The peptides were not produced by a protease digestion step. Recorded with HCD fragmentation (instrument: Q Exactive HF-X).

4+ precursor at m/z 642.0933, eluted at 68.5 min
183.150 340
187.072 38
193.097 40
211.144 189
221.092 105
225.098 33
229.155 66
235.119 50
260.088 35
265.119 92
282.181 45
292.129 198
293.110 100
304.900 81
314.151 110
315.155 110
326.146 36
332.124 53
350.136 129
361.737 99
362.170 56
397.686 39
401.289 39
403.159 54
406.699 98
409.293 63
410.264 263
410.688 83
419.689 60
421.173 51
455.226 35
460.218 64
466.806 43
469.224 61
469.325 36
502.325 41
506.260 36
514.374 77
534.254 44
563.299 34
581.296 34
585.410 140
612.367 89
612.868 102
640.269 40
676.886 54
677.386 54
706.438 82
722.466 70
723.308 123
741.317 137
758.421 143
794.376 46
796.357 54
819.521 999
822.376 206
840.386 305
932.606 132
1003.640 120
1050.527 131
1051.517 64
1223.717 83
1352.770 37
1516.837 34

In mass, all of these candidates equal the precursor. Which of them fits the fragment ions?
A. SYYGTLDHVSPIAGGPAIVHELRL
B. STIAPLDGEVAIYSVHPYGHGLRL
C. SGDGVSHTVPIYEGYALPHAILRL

C
Matched b and y ions per candidate: 1 for A, 1 for B and 22 for C.

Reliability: 0.99
Peak identities: 401.289 y3, 514.374 y4, 585.410 y5, 722.466 y6, 361.737 y6++, 819.521 y7, 410.264 y7++, 932.606 y8, 466.806 y8++, 1003.640 y9, 502.325 y9++, 1223.717 y11, 612.367 y11++, 1352.770 y12, 676.886 y12++, 758.421 y13++, 260.088 b3, 640.269 b7, 741.317 b8, 840.386 b9, 469.224 b10++, 1050.527 b11, 723.308 b8-H2O, 822.376 b9-H2O, 460.218 b10-H2O++, 183.150 internal-PI-CO, 187.072 internal-EG, 193.097 internal-GY-CO, 211.144 internal-PI, 221.092 internal-GY, 225.098 internal-SH, 235.119 internal-PH, 282.181 internal-ALP, 292.129 internal-GYA, 326.146 internal-SHT, 332.124 internal-YEG-H2O, 350.136 internal-YEG, 421.173 internal-EGYA, 612.868 y11++ iso1, 677.386 y12++ iso1